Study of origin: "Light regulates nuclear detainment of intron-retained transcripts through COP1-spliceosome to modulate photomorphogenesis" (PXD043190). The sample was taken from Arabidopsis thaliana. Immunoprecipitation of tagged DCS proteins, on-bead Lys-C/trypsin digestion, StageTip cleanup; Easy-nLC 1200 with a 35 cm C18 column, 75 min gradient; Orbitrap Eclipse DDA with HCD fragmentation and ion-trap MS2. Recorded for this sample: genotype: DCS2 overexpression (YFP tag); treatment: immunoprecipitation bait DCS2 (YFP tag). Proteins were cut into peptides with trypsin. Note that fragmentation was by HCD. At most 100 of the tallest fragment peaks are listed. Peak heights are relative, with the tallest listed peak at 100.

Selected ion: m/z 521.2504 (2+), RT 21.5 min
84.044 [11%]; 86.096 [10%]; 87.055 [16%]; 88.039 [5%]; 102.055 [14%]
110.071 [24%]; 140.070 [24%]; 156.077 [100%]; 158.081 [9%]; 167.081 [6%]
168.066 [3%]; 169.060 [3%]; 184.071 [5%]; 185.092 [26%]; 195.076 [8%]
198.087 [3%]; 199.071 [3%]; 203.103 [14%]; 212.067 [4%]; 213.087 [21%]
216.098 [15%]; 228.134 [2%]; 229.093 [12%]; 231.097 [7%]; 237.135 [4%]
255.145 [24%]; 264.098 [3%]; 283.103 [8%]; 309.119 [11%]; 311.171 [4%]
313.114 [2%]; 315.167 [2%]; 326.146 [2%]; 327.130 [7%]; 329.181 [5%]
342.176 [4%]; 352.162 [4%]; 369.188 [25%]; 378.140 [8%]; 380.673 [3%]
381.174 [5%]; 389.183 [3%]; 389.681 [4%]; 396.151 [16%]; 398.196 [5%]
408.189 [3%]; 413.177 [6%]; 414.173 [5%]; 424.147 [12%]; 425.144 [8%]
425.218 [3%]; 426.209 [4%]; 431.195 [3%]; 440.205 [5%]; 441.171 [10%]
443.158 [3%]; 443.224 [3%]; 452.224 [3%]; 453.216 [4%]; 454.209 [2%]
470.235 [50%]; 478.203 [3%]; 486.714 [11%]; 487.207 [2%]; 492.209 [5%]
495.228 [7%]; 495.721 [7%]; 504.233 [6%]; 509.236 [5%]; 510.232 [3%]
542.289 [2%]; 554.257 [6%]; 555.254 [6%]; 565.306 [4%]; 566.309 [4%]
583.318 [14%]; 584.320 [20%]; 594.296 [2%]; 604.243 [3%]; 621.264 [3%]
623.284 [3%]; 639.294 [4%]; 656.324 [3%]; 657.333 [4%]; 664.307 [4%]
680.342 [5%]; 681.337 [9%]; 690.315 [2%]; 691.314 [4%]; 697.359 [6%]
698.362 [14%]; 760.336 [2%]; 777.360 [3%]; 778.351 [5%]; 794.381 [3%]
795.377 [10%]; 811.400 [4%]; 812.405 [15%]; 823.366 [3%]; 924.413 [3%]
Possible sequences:
- ETNNLTNVH (99%)
Mods: none
Formula: C42H68N14O17
Monoisotopic mass: 1040.4887 Da
Error: -2.3 ppm
Share of listed intensity explained: 51%
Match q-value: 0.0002
Organism: Arabidopsis thaliana
Cleavage: one end was not made by the enzyme
Order not fixed by the main ion series: E1-T2
Peak annotations: immonium E-18 (84.044) | immonium L/I (86.096) | immonium N (87.055) | a1 (102.055) | immonium H (110.071) | y1 (156.077) | TN-18 internal (198.087) | a2 (203.103) | b2-18 (213.087) | TN internal (216.098) | NL internal (228.134) | NN internal (229.093) | b2 (231.097) | y2-18 (237.135) | y2 (255.145) | NLT-18 internal (311.171) | TNV internal (315.167) | b3-18 (327.130) | NLT internal (329.181) | NNL internal (342.176) | y3-17 (352.162) | y3 (369.188) | b4-18 (441.171) | TNNL internal (443.224) | y4-18 (452.224) | y4 (470.235) | b5-18 (554.257) | y5-18 (565.306) | y5 (583.318) | y6 (697.359) | y7-17 (794.381) | y7 (811.400)